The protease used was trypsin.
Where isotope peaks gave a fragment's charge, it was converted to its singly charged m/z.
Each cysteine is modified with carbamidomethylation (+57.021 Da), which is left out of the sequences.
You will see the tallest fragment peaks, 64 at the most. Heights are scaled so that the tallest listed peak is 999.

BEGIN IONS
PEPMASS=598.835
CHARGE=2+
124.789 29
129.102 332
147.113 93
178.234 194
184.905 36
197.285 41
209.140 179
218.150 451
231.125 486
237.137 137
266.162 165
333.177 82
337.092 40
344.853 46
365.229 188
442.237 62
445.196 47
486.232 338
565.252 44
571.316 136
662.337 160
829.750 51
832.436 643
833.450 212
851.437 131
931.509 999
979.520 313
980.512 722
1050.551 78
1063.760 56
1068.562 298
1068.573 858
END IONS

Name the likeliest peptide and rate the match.
KHVGLSELDAK (confident)

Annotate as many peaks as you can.
129.102 is y1-H2O | 147.113 is y1 | 209.140 is int(HV-CO) | 218.150 is y2 | 237.137 is int(HV) | 266.162 is b2 | 333.177 is y3 | 365.229 is b3 | 445.196 is int(SELD) | 662.337 is y6 | 832.436 is y8 | 931.509 is y9 | 979.520 is b9 | 1050.551 is b10 | 1068.573 is y10

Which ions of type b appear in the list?
b2, b3, b9 and b10.

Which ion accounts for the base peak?
m/z 931.509, ion y9, the last 9 residues (VGLSELDAK), charge 1+.

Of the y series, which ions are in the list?
y1, y2, y3, y6, y8, y9 and y10.

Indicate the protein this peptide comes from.
Talin-1 isoform X1 (LOC113499982, A0A7E5W6Y1, Trichoplusia ni), residues 295 to 305.